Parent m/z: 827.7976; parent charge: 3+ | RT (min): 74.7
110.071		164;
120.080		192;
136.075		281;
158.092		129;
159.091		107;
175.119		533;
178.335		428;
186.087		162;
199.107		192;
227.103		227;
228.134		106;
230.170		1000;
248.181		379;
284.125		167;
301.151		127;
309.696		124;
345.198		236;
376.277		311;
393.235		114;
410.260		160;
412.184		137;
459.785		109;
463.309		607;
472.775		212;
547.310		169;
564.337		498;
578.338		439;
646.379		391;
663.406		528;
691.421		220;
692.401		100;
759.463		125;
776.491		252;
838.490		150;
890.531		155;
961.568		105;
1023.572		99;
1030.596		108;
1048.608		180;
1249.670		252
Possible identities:
* (tmt)-YR(cit)ILNASAIPEGQFIDSK(tmt) (90%)
Modifications: a TMT 6/10/11-plex tag on the N-terminus, citrullination on R2 and a TMT 6/10/11-plex tag on K18
Precursor mass error: +1.2 ppm
Explained intensity: 69%
Cleavages seen: 13 of 17
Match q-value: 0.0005
Protein's organism: Homo sapiens
Interpreted peaks:
y1: 376.277
y2: 463.309
y3: 578.338
y4: 691.421
y5: 838.490
y7: 1023.572
y9: 1249.670
b1: 393.235
b3: 663.406
b4: 776.491
b5: 890.531
b6: 961.568
b7: 1048.608
b3-NH3: 646.379
b4-NH3: 759.463
b6-NH3++: 472.775
b7-H2O: 1030.596
NA-CO internal: 158.092
NA internal: 186.087
PE-CO internal: 199.107
PE internal: 227.103
LN internal: 228.134
PEG internal: 284.125
PEGQ internal: 412.184
immonium F: 120.080
immonium Y: 136.075
tag ion: 230.170

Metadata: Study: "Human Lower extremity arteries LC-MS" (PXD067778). This sample is of Homo sapiens origin. Proteins were subjected to digestion with trypsin. Note that the data were acquired on TripleTOF 5600 with HCD fragmentation.